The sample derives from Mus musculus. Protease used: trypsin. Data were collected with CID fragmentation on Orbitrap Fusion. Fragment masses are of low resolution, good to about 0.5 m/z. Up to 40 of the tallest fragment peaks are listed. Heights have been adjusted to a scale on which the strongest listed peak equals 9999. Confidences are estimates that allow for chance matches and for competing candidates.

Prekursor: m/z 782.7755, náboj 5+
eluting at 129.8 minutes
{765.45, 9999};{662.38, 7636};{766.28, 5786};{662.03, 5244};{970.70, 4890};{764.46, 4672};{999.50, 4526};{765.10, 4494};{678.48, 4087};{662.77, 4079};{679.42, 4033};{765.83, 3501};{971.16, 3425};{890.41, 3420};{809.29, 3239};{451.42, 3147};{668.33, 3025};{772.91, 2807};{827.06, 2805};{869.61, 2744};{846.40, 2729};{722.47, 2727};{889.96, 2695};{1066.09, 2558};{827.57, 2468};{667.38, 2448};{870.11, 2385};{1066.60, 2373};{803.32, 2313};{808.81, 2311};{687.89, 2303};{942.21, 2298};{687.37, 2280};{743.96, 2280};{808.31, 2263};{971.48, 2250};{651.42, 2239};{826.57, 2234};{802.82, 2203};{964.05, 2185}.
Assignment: unidentified
Neutral mass: 3908.841 Da